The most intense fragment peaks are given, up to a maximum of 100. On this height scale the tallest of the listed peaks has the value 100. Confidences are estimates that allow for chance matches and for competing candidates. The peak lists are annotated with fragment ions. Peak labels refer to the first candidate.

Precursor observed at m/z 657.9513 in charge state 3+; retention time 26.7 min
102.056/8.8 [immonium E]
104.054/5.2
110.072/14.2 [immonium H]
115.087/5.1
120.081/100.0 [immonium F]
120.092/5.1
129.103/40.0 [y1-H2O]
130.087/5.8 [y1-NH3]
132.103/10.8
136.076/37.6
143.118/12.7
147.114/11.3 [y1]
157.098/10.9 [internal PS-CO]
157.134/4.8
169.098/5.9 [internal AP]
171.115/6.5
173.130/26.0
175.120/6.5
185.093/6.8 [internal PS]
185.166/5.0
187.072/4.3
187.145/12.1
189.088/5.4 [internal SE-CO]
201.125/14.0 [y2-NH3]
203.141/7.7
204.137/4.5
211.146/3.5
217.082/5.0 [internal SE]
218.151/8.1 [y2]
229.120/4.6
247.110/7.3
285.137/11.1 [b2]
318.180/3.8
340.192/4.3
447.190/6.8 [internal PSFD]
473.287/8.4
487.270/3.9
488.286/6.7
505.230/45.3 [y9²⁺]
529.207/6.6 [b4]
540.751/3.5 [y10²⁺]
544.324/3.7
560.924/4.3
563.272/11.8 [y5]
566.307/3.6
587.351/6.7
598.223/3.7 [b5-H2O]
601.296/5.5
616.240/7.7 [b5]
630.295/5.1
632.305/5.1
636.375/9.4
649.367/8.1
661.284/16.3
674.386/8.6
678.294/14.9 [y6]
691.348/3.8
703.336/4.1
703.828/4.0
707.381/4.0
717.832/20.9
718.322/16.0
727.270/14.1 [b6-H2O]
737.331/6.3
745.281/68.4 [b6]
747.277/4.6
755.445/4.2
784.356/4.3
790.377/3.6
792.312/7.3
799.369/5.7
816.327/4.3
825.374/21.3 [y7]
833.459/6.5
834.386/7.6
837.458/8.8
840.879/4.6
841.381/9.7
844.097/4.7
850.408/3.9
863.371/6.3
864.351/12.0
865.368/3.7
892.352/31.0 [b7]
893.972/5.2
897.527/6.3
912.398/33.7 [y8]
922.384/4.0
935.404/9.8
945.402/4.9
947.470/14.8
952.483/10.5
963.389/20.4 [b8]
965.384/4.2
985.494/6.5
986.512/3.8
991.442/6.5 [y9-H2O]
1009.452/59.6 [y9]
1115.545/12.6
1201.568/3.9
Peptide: HFEN(deam)SEFAPSFDSEEAK (0.98)
PTMs: deamidation on N4; Calculated monoisotopic mass: 1970.8170 Da; Intensity explained: 54%; Protein: cytochrome-c3 hydrogenase (C3Y92_13765, A0A4P6HM32); Observed mass: 1970.832 Da

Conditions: The sample: material: cells; genotype: wild type; treatment: electron donor: methanol; dose: 20 mM; medium: sulfate basal medium with cobalt and vitamin B12; time: mid-exponential phase. Cleavage enzyme: trypsin. Measured on Orbitrap Exploris 480 (HCD).